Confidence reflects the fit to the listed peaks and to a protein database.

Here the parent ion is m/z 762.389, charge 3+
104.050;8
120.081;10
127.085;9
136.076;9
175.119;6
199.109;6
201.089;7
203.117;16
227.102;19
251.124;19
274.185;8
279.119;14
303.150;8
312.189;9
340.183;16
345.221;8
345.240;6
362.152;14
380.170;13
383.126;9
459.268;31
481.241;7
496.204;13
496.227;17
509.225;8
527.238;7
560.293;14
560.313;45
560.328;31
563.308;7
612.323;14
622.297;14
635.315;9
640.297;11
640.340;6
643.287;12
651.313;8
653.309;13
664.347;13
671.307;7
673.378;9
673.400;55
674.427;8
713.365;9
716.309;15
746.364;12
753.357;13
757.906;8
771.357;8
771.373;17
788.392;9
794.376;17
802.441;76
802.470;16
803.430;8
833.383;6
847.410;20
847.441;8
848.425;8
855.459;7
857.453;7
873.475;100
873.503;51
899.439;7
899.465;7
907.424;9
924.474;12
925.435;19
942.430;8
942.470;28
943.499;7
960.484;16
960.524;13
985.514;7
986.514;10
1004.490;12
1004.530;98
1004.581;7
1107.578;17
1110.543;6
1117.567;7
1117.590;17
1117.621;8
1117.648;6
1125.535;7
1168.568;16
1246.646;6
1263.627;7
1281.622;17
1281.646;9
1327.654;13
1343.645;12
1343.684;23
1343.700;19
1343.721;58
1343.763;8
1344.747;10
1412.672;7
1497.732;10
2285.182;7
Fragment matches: 175.119 [y1 +R] | 274.185 [y2 +V] | 345.221 [y3 +A] | 459.268 [y4 +N] | 560.313 [y5 +T] | 673.400 [y6 +I] | 802.441 [y7 +E] | 873.475 [y8 +A] | 1004.530 [y9 +M] | 279.119 [b2 +FM] | 653.309 [b5 +NFL] | 1281.622 [b10] | 1412.672 [b11 +M] | 855.459 [y8-H2O] | 986.514 [y9-H2O] | 251.124 [a2] | 104.050 [M immonium] | 120.081 [F immonium]
Rank 1: FMNFLM(+15.99)RPEVMAEITNAVR (confidence 98%)
Mods: oxidation on M6 | Intensity explained: 35% | Bond coverage: 11 of 18 | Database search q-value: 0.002 | Protein's organism: Pseudomonas syringae | Neutral mass: 2284.145 Da

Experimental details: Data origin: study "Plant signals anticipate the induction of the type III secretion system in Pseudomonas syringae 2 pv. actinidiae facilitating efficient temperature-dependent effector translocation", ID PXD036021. This one is from Pseudomonas syringae. Digestion: trypsin. Acquisition instrument: TripleTOF 5600.